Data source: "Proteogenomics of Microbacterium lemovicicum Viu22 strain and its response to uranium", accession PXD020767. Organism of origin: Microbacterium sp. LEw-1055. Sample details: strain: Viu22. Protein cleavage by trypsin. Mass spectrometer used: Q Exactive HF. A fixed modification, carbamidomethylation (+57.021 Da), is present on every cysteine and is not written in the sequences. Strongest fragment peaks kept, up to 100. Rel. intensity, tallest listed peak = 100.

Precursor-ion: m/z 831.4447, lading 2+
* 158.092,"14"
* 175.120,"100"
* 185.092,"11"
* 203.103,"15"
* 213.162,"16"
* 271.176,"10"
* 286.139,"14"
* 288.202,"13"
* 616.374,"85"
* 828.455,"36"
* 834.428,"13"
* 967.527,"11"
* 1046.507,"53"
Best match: TTTSSSIRPDVQTLR 90%
Formula: C68H120N22O26 | Share of listed intensity explained: 96% | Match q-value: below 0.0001 | Observed mass: 1660.875 Da
Peaks accounted for:
y1-NH3 158.092
y1 175.120
b2-H2O 185.092
b2 203.103
y2-NH3 271.176
b3-H2O 286.139
y2 288.202
y5 616.374
y7 828.455
b8 834.428
y8-NH3 967.527
b10 1046.507